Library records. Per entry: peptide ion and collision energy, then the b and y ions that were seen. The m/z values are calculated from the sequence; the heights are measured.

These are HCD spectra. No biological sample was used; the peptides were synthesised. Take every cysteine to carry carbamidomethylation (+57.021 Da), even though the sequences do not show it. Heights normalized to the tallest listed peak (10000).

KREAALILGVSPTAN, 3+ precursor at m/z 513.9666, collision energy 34
  133.061 | 10000 y1
  204.098 | 2456 y2
  278.664 | 129 b5++
  285.203 | 119 b2
  305.146 | 220 y3
  335.206 | 712 b6++
  391.748 | 1115 b7++
  402.198 | 1317 y4
  414.246 | 72 b3
  448.290 | 536 b8++
  476.801 | 1224 b9++
  485.283 | 193 b4
  489.230 | 285 y5
  526.335 | 1779 b10++
  556.320 | 583 b5
  569.851 | 2225 b11++
  618.377 | 331 b12++
  668.901 | 397 b13++
  669.404 | 2413 b6
  704.420 | 237 b14++
  782.488 | 2448 b7
  895.572 | 948 b8
  952.594 | 1401 b9
  1051.662 | 1399 b10
  1138.694 | 863 b11

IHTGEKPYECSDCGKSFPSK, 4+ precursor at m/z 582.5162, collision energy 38
  147.113 | 3796 y1
  234.145 | 2460 y2
  251.150 | 10000 b2
  331.198 | 8525 y3
  352.198 | 1088 b3
  375.711 | 281 y7++
  455.726 | 1517 y8++
  478.266 | 1499 y4
  513.240 | 335 y9++
  538.262 | 428 b5
  554.569 | 756 y14+++
  565.298 | 2209 y5
  617.266 | 449 b16+++
  636.771 | 1066 y11++
  692.972 | 738 y18+++
  701.292 | 404 y12++
  750.414 | 1156 y7
  782.824 | 867 y13++
  831.350 | 1906 y14++
  910.445 | 700 y8
  1025.472 | 470 y9
  1112.504 | 540 y10
  1272.535 | 402 y11
  1401.577 | 327 y12

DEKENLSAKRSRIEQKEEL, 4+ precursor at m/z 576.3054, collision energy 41
  132.102 | 10000 y1
  245.077 | 3662 b2
  261.145 | 898 y2
  502.214 | 1675 b4
  518.282 | 1224 y4
  522.788 | 1002 y8++
  525.293 | 1926 y13+++
  552.960 | 1066 b14+++
  562.988 | 1644 y14+++
  595.646 | 1398 b15+++
  601.002 | 3723 y15+++
  638.345 | 6519 b16+++
  644.017 | 6270 y16+++
  644.354 | 7202 y10++
  681.359 | 3704 b17+++
  686.715 | 3586 y17+++
  724.373 | 1489 b18+++
  787.436 | 4502 y13++
  843.979 | 2549 y14++
  901.000 | 5576 y15++
  957.014 | 1852 b16++
  965.521 | 3787 y16++

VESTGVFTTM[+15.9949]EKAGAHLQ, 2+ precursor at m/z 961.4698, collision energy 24
  147.076 | 566 y1
  229.118 | 1008 b2
  260.160 | 593 y2
  316.150 | 263 b3
  397.219 | 1453 y3
  468.257 | 305 y4
  474.219 | 1494 b5
  525.278 | 922 y5
  573.288 | 2053 b6
  596.315 | 1323 y6
  675.330 | 1582 y12++
  720.356 | 878 b7
  724.410 | 925 y7
  724.864 | 814 y13++
  753.375 | 1897 y14++
  803.898 | 1877 y15++
  821.404 | 1705 b8
  831.893 | 4626 b16++
  847.414 | 5688 y16++
  853.453 | 908 y8
  888.435 | 10000 b17++
  911.936 | 1179 y17++
  922.452 | 246 b9
  1000.488 | 1110 y9
  1101.536 | 2274 y10
  1198.530 | 322 b11
  1202.583 | 3550 y11
  1349.652 | 5288 y12
  1397.662 | 840 b13
  1448.720 | 524 y13
  1525.720 | 807 b15
  1693.821 | 317 y16

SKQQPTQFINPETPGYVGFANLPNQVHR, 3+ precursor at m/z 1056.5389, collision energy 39
  175.119 | 2939 y1
  216.134 | 1849 b2
  285.156 | 530 b5++
  312.178 | 2323 y2
  344.193 | 1650 b3
  375.704 | 649 y6++
  411.246 | 1063 y3
  472.251 | 1378 b4
  473.243 | 510 b8++
  539.305 | 746 y4
  569.304 | 454 b5
  653.348 | 787 y5
  670.352 | 533 b6
  750.401 | 10000 y6
  798.410 | 872 b7
  863.485 | 1876 y7
  945.479 | 918 b8
  977.528 | 2795 y8
  1048.565 | 3237 y9
  1058.563 | 729 b9
  1172.606 | 1600 b10
  1195.633 | 1689 y10
  1252.655 | 5630 y11
  1351.723 | 2157 y12
  1514.786 | 502 y13
  1571.808 | 538 y14
  1668.860 | 2290 y15

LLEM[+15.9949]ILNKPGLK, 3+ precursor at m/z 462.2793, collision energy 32
  147.113 | 2352 y1
  207.639 | 136 y4++
  227.175 | 2554 b2
  260.197 | 589 y2
  317.218 | 738 y3
  328.708 | 280 y6++
  356.218 | 557 b3
  385.250 | 931 y7++
  414.271 | 10000 y4
  441.792 | 1070 y8++
  503.253 | 1776 b4
  515.310 | 2852 y9++
  542.366 | 2361 y5
  579.831 | 3828 y10++
  616.337 | 631 b5
  636.373 | 3269 y11++
  656.409 | 6401 y6
  769.493 | 7051 y7
  882.577 | 4043 y8
  1029.613 | 815 y9
  1158.655 | 74 y10

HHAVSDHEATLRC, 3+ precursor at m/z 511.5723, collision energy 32
  138.066 | 317 b2++
  179.048 | 972 y1
  223.119 | 95 b4++
  275.125 | 6113 b2
  324.148 | 1750 b6++
  335.150 | 759 y2
  346.162 | 550 b3
  392.678 | 3914 b7++
  443.714 | 3652 y7++
  445.231 | 719 b4
  448.234 | 1100 y3
  457.199 | 3044 b8++
  492.718 | 745 b9++
  501.227 | 768 y8++
  532.263 | 355 b5
  543.242 | 302 b10++
  544.743 | 1923 y9++
  549.281 | 3755 y4
  594.277 | 2046 y10++
  620.318 | 10000 y5
  629.796 | 6846 y11++
  647.290 | 4995 b6
  698.325 | 4419 y12++
  749.361 | 6670 y6
  784.349 | 327 b7
  886.420 | 1098 y7
  1001.447 | 339 y8
  1088.479 | 1185 y9
  1187.547 | 690 y10
  1258.584 | 182 y11

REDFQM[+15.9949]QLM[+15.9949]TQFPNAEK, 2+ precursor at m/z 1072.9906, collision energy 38
  147.113 | 1528 y1
  276.155 | 1268 y2
  347.193 | 2639 y3
  401.178 | 3748 b3
  461.235 | 480 y4
  532.745 | 630 b8++
  541.253 | 1268 y9++
  558.288 | 10000 y5
  676.305 | 1956 b5
  705.357 | 1804 y6
  823.340 | 473 b6
  951.399 | 1294 b7
  1064.483 | 1322 b8

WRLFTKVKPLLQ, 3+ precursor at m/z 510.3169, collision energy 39
  147.076 | 10000 y1
  260.160 | 2456 y2
  343.188 | 2460 b2
  352.698 | 90 b5++
  373.245 | 98 y3
  416.745 | 220 b6++
  456.272 | 1318 b3
  466.279 | 1448 b7++
  470.297 | 1926 y4
  530.327 | 1556 b8++
  537.340 | 104 y9++
  578.853 | 751 b9++
  598.392 | 983 y5
  603.340 | 2380 b4
  635.395 | 1649 b10++
  691.937 | 859 b11++
  697.461 | 480 y6
  704.388 | 2262 b5
  825.556 | 154 y7
  832.483 | 2996 b6
  931.551 | 1833 b7
  1059.646 | 2159 b8

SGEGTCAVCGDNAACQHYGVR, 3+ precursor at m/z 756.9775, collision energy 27
  145.061 | 1315 b2
  175.119 | 765 y1
  274.103 | 1544 b3
  274.187 | 158 y2
  331.209 | 1447 y3
  432.173 | 681 b5
  460.214 | 278 y7++
  494.272 | 1254 y4
  495.732 | 568 y8++
  531.251 | 453 y9++
  588.272 | 944 y10++
  592.203 | 260 b6
  631.331 | 844 y5
  645.786 | 448 y11++
  663.240 | 540 b7
  674.297 | 3013 y12++
  754.312 | 10000 y13++
  759.390 | 828 y6
  762.309 | 542 b8
  803.846 | 5513 y14++
  839.365 | 5083 y15++
  919.380 | 6294 y16++
  969.904 | 1840 y17++
  990.457 | 1534 y8
  998.415 | 3760 y18++
  1061.495 | 607 y9
  1062.936 | 330 y19++
  1175.537 | 363 y10
  1347.586 | 553 y12
  1507.616 | 574 y13

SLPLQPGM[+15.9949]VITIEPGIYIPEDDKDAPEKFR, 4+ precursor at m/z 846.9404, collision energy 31
  175.119 | 795 y1
  201.123 | 1135 b2
  298.176 | 905 b3
  322.187 | 253 y2
  338.692 | 190 y5++
  411.260 | 505 b4
  450.282 | 956 y3
  495.772 | 199 y8++
  539.319 | 1197 b5
  553.285 | 262 y9++
  610.799 | 508 y10++
  664.002 | 1981 y17+++
  676.378 | 1761 y5
  723.847 | 10000 y12++
  747.415 | 3389 y6
  780.389 | 1990 y13++
  840.428 | 820 b8
  861.920 | 2556 y14++
  862.442 | 2769 y7
  918.462 | 760 y15++
  939.497 | 870 b9
  946.973 | 1348 y16++
  990.537 | 890 y8
  995.499 | 9790 y17++
  1052.581 | 408 b10
  1060.021 | 788 y18++
  1105.564 | 1054 y9
  1116.563 | 438 y19++
  1167.087 | 1159 y20++
  1220.591 | 498 y10
  1223.629 | 217 y21++
  1446.686 | 7344 y12
  1559.770 | 622 y13

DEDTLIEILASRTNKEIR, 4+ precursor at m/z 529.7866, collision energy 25
  175.119 | 54 y1
  245.077 | 2598 b2
  254.149 | 18 y6+++
  288.203 | 293 y2
  358.872 | 92 y9+++
  360.104 | 442 b3
  396.567 | 624 y10+++
  417.246 | 47 y3
  434.261 | 723 y11+++
  458.770 | 76 y7++
  461.151 | 378 b4
  477.276 | 731 y12+++
  502.286 | 703 y8++
  514.970 | 2023 y13+++
  537.804 | 3408 y9++
  545.341 | 28 y4
  552.665 | 1549 y14+++
  574.235 | 605 b5
  586.348 | 2227 y15+++
  594.346 | 3289 y10++
  624.690 | 10000 y16+++
  650.888 | 1641 y11++
  667.704 | 302 y17+++
  687.320 | 312 b6
  715.410 | 1821 y12++
  771.952 | 819 y13++
  816.362 | 518 b7
  828.494 | 238 y14++
  929.446 | 220 b8